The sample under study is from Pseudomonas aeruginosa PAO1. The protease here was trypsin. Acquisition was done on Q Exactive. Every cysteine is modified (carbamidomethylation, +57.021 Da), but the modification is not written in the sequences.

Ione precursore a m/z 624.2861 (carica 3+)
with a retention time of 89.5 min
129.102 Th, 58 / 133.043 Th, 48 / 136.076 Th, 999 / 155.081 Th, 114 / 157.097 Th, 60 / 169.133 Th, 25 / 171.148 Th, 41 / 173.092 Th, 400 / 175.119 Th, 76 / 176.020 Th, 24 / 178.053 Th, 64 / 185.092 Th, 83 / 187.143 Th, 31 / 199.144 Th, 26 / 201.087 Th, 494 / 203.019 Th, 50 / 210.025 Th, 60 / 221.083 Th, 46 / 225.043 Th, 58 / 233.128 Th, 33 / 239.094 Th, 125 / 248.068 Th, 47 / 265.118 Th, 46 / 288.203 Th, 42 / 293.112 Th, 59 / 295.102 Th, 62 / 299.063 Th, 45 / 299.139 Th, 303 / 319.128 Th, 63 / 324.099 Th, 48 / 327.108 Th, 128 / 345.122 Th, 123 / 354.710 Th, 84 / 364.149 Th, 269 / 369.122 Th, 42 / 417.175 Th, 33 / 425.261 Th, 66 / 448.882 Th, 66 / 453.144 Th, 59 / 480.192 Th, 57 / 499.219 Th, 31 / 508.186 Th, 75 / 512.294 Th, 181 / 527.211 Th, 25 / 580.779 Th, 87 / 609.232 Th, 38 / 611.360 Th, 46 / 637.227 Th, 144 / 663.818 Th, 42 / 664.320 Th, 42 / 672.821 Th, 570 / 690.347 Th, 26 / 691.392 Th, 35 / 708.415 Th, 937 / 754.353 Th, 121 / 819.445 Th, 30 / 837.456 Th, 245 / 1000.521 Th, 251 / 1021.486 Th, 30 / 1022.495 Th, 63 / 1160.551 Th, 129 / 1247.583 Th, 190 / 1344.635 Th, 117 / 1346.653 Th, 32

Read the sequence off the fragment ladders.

The 3+ precursor ion, m/z 624.2861, has neutral mass 1869.836 Da.

y series | from C-terminus | start H2O + H+ (19.018):
y1 175.119: +156.101 = R
y2 288.203: +113.084 = L/I
y3 425.261: +137.058 = H
y4 512.294: +87.033 = S
y5 611.360: +99.066 = V
y6 708.415: +97.055 = P
y7 837.456: +129.041 = E
y8 1000.521: +163.065 = Y
y9 1160.551: +160.030 = C(+57.02)
y10 1247.583: +87.032 = S
y11 1344.635: +97.052 = P
Gap between the last y ion and the whole peptide (MH+): 526.21 = residues not identified by this step

Series: b; read from: N-terminus; start: a proton (1.007):
b2 201.087: +200.080 = a gap consistent with A + E
b3 364.149: +163.062 = Y
b4 527.211: +163.062 = Y

That gives (200.080 Da)YYPSCYEPVSHLR; these steps do not settle the rest. Leu and Ile weigh the same, so both are written L.

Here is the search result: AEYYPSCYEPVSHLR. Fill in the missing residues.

200.080 Da is AE, whose residues add up to 200.080.
Total: 1869.836 Da calculated, 1869.836 Da from the precursor.

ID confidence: 99%
Interpreted peaks:
175.119: y1
288.203: y2
425.261: y3
512.294: y4
611.360: y5
708.415: y6
354.710: y6++
837.456: y7
1000.521: y8
1160.551: y9
580.779: y9++
1247.583: y10
1344.635: y11
672.821: y11++
754.353: y12++
201.087: b2
364.149: b3
527.211: b4
691.392: y6-NH3
819.445: y7-H2O
663.818: y11-H2O++
173.092: a2
499.219: a4
157.097: int PS-CO
185.092: int PS
248.068: int SC
265.118: int EY-CO
293.112: int EY
324.099: int CY
345.122: int PSC
453.144: int CYE
508.186: int YPSC
637.227: int PSCYE
133.043: imm(C(cam))
136.076: imm(Y)
664.320: y11-H2O++ iso1